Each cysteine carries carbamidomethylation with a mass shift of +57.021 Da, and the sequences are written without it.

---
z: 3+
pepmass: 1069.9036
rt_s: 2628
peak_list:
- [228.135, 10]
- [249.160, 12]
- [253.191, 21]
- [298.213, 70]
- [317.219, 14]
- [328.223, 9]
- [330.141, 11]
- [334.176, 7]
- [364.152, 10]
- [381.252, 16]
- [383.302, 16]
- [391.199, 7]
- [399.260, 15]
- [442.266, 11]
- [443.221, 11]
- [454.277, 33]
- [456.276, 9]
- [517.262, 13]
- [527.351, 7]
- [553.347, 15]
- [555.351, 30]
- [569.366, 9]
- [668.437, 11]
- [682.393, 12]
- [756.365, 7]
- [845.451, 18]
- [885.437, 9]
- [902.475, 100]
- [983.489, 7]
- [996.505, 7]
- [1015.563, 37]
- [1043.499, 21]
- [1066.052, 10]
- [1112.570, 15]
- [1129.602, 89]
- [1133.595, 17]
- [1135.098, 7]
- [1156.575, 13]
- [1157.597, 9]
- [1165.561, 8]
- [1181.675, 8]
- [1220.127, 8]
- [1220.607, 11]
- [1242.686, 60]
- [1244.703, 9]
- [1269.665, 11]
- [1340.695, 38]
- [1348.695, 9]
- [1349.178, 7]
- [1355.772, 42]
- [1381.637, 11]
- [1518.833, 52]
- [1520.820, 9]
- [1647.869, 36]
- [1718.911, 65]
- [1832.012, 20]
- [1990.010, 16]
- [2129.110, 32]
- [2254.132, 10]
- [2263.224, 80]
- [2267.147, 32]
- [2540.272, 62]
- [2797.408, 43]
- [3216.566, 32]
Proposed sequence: IALITGVTGQDGSYLAEYLLNLGYEVHGLK
Confidence: 0.99
PTMs: none | Molecular formula: C147H231N35O45 | Theoretical neutral mass: 3206.6863 Da | Precursor mass error: +0.8 ppm | Explained intensity: 61% | Bond coverage: 21 of 29 | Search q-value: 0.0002 | Precursor neutral mass: 3206.689 Da | Residues whose order the peaks leave open: I1-L3, G9-Q10, D11-Y14, G28-K30
Fragment assignments: y8 = 902.475 | y10 = 1129.602 | b3 = 298.213 | y15 = 1718.911 | y23 = 2540.272 | y11 = 1242.686 | y13 = 1518.833 | y26 = 2797.408 | y12 = 1355.772 | y9 = 1015.563 | y14 = 1647.869 | y4 = 454.277 | y16 = 1832.012 | y7 = 845.451 | int(ALIT) = 399.260 | y5 = 553.347 | y10-NH3 = 1112.570 | y3 = 317.219 | y6 = 682.393 | b7 = 668.437 | int(AEY) = 364.152 | int(LN) = 228.135 | y20 = 2254.132 | b6 = 569.366 | int(LIT) = 328.223 | y8-NH3 = 885.437 | y25^2+ = 1348.695 | y22^2+ = 1220.127 | int(LGY) = 334.176

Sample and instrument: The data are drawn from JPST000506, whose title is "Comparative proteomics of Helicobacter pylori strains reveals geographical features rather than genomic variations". The sample: organism: Helicobacter pylori. The peptides result from digestion with trypsin.